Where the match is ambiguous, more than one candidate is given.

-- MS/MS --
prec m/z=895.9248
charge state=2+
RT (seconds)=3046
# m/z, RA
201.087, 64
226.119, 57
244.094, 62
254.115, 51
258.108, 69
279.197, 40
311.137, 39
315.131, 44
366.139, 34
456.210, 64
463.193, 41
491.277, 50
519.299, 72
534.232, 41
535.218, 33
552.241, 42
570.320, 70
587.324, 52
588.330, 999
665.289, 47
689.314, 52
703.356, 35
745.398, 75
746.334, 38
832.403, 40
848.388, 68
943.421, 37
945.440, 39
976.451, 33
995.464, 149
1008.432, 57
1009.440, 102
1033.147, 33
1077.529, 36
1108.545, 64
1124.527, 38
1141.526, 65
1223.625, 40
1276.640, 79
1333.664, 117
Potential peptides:
1. EAAGEGPALYEDPPDQK(+4) (almost certain)
PTMs: a SILAC label on K17
Monoisotopic mass: 1789.8308 Da
Backbone bonds with an ion: 10 of 16
Protein: DNA repair nuclease/redox regulator APEX1 (APEX1, P27695)
Position in protein: 36-52
Identified fragments: 279.197 -> y2 | 491.277 -> y4 | 588.330 -> y5 | 703.356 -> y6 | 832.403 -> y7 | 995.464 -> y8 | 1108.545 -> y9 | 1276.640 -> y11 | 1333.664 -> y12 | 201.087 -> b2 | 570.320 -> y5-H2O | 254.115 -> b3-H2O | 311.137 -> b4-H2O | 665.289 -> b8-H2O | 226.119 -> internal GPA | 244.094 -> internal DQ | 258.108 -> internal AGE | 315.131 -> internal AGEG | 689.314 -> internal PALYED

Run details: The origin of the sample is Homo sapiens. Sample conditions: strain: Jurkat (CD22BBz CAR clone) co-incubated with NALM6; material: cells; time: 15 min co-incubation; extract: phosphopeptides (TiO2 and Fe-NTA enrichment); fraction: high pH fraction 6. The proteins were cleaved with trypsin. MS2 spectra: HCD, acquired on Q Exactive HF-X.